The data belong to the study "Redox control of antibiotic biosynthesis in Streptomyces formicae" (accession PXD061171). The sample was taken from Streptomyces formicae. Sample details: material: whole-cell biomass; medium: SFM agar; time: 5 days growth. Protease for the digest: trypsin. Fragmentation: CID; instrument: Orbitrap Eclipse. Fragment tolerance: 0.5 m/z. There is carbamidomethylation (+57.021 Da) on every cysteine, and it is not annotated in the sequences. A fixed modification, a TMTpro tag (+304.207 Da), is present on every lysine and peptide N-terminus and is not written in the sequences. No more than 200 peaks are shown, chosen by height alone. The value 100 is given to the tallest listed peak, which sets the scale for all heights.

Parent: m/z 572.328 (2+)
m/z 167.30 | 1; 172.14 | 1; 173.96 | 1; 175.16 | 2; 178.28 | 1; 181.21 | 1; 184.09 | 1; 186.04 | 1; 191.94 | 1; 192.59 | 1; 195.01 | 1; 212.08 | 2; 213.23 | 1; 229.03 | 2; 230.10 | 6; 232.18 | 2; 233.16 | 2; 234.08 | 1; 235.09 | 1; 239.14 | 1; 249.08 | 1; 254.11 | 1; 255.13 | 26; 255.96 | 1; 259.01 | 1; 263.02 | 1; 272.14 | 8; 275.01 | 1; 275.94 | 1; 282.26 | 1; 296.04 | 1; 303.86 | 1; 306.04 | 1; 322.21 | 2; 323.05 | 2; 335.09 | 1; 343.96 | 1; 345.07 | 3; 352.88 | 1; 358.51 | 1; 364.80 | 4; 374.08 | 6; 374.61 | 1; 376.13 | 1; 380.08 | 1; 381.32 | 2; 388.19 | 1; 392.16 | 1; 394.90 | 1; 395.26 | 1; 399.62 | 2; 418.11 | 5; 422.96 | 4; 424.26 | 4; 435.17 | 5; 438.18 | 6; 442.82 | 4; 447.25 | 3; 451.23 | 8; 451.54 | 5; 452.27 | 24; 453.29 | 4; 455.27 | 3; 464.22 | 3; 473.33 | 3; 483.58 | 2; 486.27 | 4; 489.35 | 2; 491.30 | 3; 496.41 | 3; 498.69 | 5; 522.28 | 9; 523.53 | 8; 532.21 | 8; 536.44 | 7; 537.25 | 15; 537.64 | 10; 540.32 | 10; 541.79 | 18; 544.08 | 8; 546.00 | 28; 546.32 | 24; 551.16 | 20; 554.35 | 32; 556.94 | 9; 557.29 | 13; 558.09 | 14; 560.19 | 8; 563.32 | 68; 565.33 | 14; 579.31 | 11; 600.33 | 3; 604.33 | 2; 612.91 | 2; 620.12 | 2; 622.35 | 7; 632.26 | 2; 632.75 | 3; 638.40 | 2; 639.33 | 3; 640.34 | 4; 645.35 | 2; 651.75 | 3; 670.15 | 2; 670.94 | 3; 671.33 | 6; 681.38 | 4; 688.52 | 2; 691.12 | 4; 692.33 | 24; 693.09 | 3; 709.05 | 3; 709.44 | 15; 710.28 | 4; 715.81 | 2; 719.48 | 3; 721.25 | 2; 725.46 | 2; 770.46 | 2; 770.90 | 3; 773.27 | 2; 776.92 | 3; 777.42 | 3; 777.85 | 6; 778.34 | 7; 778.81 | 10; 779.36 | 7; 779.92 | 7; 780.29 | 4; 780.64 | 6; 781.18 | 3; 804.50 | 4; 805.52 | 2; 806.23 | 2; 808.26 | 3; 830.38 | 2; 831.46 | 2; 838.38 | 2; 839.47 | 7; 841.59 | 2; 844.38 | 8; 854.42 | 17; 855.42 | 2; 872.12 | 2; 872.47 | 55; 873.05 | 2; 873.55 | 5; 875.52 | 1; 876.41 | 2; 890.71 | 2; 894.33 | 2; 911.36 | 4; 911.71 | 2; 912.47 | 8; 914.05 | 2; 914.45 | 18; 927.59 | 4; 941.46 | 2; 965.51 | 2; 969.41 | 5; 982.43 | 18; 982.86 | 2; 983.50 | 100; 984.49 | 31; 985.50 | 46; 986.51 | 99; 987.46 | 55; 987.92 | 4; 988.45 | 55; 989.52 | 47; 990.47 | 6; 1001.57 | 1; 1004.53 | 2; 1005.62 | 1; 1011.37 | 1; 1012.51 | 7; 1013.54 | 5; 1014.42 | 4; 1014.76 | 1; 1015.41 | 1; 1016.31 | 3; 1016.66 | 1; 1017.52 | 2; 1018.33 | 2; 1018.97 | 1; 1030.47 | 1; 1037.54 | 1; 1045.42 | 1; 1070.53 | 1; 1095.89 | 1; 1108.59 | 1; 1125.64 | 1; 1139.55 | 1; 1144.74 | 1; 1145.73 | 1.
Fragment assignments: 175.16 -> y1 +R, 272.14 -> y2 +P, 435.17 -> y3 +Y, 522.28 -> y4 +S, 579.31 -> y5 +G, 692.33 -> y6 +L, 452.27 -> b1 +F, 565.33 -> b2 +L, 622.35 -> b3 +G, 709.44 -> b4 +S, 872.47 -> b5 +Y, 255.13 -> y2-NH3, 604.33 -> b3-H2O, 854.42 -> b5-H2O, 424.26 -> a1, 537.25 -> a2, 563.32 -> p-H2O^2+, 453.29 -> b1 13C, 710.28 -> b4 13C, 855.42 -> b5-H2O 13C
Candidates:
* FLGSYPR: 0.99
Modifications: only the fixed ones | Explained intensity: 23% | Bond coverage: 6 of 6 | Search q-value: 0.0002 | Protein match: Prephenate dehydratase (KY5_3985, A0A291QC12)